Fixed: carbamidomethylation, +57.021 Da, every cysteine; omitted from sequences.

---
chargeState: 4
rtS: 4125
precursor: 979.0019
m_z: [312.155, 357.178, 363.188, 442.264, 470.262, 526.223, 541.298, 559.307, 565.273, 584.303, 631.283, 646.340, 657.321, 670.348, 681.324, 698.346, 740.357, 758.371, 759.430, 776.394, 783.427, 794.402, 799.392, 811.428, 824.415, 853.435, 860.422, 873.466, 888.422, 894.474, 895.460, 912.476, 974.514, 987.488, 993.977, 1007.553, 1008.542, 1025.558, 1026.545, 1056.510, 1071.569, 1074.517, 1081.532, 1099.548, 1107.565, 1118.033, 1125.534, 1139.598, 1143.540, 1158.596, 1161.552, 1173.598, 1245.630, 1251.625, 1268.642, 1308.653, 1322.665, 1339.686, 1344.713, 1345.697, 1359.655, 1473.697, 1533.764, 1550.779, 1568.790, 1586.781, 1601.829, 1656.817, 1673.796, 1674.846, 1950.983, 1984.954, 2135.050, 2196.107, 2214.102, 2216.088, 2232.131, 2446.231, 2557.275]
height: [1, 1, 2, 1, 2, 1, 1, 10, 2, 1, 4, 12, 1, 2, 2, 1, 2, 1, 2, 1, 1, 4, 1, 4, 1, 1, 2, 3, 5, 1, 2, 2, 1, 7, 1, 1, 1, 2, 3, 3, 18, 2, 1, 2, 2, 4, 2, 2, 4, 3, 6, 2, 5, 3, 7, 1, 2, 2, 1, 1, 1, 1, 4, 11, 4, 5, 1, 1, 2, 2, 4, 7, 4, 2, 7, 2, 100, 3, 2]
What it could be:
#1 LEAGVNNLTLNEAQTLPPSPHDTGVVSSPTNISPVDTK: very high, 99%
Mods: none; Precursor error: +0.8 ppm; Matched intensity: 74%; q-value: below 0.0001
Fragment matches: y3+ +DTK 363.188 | y5+ +PV 559.307 | y6+ +S 646.340 | y7+ +I 759.430 | y8+ +N 873.466 | y9+ +T 974.514 | y10+ +P 1071.569 | y11+ +S 1158.596 | y12+ +S 1245.630 | y13+ +V 1344.713 | y16+ +TGV 1601.829 | y19+ +PHD 1950.983 | y21+ +PS 2135.050 | y22+ +P 2232.131 | y24+ +TL 2446.231 | b5+ 470.262 | b6+ +N 584.303 | b7+ +N 698.346 | b8+ +L 811.428 | b9+ +T 912.476 | b10+ +L 1025.558 | b11+ +N 1139.598 | b12+ +E 1268.642 | b13+ +A 1339.686 | b15+ +QT 1568.790 | y5-H2O+ 541.298 | y22-H2O+ 2214.102 | y22-H2O++ 1107.565 | y25-NH3+ 2557.275 | y32-NH3++ 1656.817 | b7-NH3+ 681.324 | b8-NH3+ 794.402 | b9-H2O+ 894.474 | b9-NH3+ 895.460 | b10-H2O+ 1007.553 | b10-NH3+ 1008.542 | b12-NH3+ 1251.625 | b13-NH3+ 1322.665 | b15-H2O+ 1550.779 | a5+ 442.264 | a7+ 670.348 | int. PVD 312.155 | int. LNE 357.178 | int. PPSPHD 631.283

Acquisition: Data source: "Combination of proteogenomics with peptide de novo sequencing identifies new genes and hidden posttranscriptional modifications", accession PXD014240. This sample is of Sordaria macrospora origin. Proteins were cut into peptides with trypsin.